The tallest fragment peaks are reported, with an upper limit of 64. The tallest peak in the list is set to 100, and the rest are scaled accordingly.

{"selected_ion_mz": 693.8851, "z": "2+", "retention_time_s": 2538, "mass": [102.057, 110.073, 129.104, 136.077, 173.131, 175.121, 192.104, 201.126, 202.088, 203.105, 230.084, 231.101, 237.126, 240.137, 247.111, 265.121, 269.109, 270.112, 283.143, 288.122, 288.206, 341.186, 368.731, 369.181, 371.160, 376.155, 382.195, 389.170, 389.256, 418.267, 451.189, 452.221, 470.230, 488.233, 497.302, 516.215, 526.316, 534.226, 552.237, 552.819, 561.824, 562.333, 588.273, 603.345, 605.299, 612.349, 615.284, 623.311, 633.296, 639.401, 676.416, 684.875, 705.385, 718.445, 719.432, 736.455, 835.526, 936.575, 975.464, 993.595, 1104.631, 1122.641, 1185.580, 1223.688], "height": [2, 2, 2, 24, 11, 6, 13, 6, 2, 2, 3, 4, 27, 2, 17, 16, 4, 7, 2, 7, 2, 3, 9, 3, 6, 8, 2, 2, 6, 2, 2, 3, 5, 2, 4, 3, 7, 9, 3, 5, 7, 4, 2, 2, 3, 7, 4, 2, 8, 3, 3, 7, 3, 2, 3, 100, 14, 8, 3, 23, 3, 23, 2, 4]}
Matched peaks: 175.121 = y1, 288.206 = y2, 389.256 = y3, 526.316 = y4, 639.401 = y5, 736.455 = y6, 368.731 = y6^2+, 835.526 = y7, 418.267 = y7^2+, 936.575 = y8, 993.595 = y9, 497.302 = y9^2+, 1122.641 = y10, 561.824 = y10^2+, 1223.688 = y11, 612.349 = y11^2+, 265.121 = b2, 451.189 = b4, 552.237 = b5, 718.445 = y6-H2O, 719.432 = y6-NH3, 1104.631 = y10-H2O, 552.819 = y10-H2O^2+, 603.345 = y11-H2O^2+, 247.111 = b2-H2O, 376.155 = b3-H2O, 534.226 = b5-H2O, 633.296 = b6-H2O, 237.126 = a2, 684.875 = parent-H2O^2+, 173.131 = internal TV-CO, 201.126 = internal TV, 203.105 = internal TE-CO, 231.101 = internal TE, 270.112 = internal TEG-H2O, 288.122 = internal TEG, 389.170 = internal TEGT, 102.057 = imm. E, 110.073 = imm. H, 136.077 = imm. Y
Assignment: YTEGTVPLHTLR
Probability correct: 0.99
Theoretical neutral mass: 1385.7303 Da
Intensity explained: 83%
Bonds covered: 11 of 11
Protein: Small ribosomal subunit protein uS3 (rpsC, A0AB35G0I9)
Protein positions: 176-187
Protein's organism: Leuconostoc gelidum
Termini: one end was not made by the enzyme
Stretches of unproven order: none

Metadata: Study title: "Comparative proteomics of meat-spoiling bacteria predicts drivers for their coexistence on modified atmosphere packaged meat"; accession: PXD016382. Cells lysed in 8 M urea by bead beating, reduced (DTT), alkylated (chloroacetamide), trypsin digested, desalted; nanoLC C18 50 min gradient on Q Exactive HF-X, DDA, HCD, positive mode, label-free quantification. Proteins were cut into peptides with trypsin. MS/MS on Q Exactive HF-X, fragmentation by HCD.